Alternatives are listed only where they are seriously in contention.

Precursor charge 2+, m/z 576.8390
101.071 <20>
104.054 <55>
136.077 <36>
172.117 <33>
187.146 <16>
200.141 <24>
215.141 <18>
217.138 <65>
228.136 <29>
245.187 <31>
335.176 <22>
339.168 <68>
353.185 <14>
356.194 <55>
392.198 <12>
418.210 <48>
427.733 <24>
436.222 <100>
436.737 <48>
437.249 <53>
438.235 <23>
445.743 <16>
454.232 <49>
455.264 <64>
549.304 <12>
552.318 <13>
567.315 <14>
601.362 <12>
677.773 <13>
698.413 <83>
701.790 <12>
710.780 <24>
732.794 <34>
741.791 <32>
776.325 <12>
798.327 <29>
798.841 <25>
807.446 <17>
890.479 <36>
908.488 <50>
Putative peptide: QVQVPPGTTIL (99%)
Elemental formula: C52H89N13O16 | Matched intensity: 51% | Neutral mass: 1151.663 Da | Specificity: one end was not made by the enzyme | Residues the ladder does not order: Q1-V2, P6-T8
Annotation: 101.071 [a1], 187.146 [int TI-CO], 200.141 [a2], 215.141 [int TI], 228.136 [b2], 245.187 [y2], 339.168 [b3-NH3], 353.185 [int PPGT], 356.194 [b3], 437.249 [b4-H2O], 438.235 [b4-NH3], 454.232 [int PPGTT], 455.264 [b4], 552.318 [b5], 567.315 [int PPGTTI], 601.362 [y6], 698.413 [y7], 807.446 [b8], 890.479 [b9-H2O], 908.488 [b9]

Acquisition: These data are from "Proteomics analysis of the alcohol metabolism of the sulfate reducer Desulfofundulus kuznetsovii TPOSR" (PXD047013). organism=Desulfofundulus sp. TPOSR. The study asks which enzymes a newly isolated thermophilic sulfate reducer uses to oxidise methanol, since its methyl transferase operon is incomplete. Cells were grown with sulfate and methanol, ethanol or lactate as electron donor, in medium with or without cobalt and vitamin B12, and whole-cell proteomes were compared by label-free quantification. Conditions of this sample: strain: TPOSR (DSM 110707); genome: GCF_011393055.1; material: cells; treatment: methanol (20 mM) as electron donor; time: mid-exponential phase. Protease: trypsin. Fragmentation: HCD; instrument: Orbitrap Exploris 480.